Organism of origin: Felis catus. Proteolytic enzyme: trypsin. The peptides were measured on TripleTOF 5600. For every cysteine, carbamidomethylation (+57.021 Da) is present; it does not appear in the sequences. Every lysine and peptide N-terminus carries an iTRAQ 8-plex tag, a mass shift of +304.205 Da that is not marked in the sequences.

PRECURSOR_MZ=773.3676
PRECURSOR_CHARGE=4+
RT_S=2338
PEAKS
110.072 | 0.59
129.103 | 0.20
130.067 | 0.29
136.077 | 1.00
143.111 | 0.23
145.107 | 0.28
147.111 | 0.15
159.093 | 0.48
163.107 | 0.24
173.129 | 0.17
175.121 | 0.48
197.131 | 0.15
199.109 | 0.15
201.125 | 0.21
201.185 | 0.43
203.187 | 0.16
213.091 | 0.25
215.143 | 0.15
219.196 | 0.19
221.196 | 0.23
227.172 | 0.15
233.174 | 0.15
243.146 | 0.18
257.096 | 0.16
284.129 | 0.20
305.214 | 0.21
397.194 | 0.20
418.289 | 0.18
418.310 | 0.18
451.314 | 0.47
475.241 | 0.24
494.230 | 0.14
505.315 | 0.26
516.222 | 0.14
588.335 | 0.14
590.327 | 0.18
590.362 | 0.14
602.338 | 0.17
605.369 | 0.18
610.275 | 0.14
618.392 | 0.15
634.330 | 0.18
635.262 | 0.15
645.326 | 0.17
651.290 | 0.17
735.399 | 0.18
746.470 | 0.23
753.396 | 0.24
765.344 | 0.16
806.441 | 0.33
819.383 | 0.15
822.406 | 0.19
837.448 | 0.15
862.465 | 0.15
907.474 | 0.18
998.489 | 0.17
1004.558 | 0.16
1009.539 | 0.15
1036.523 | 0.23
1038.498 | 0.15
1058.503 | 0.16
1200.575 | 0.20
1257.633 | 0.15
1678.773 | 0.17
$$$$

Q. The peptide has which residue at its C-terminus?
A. Residue: arginine (R).

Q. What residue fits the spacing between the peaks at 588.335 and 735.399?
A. The gap equals 147.064 and corresponds to phenylalanine (F), which has a residue mass of 147.068.

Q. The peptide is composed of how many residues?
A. Number of residues: 23.

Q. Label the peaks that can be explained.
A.
m/z 110.072: immonium H
m/z 136.077: immonium Y
m/z 175.121: y(1)
m/z 305.214: tag ion
m/z 418.289: b(1)
m/z 475.241: y(3)
m/z 588.335: y(4)
m/z 735.399: y(5)
m/z 753.396: b(4)
m/z 806.441: y(6)
m/z 907.474: y(7)
m/z 1036.523: y(8)
m/z 1200.575: b(7)
m/z 1257.633: b(8)

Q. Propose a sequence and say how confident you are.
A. LGDYHFYGFGTDVDYETAFIHYR, confident

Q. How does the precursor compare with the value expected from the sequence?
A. Calc. m/z 773.3698, error -2.9 ppm.

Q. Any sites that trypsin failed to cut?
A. The peptide contains none.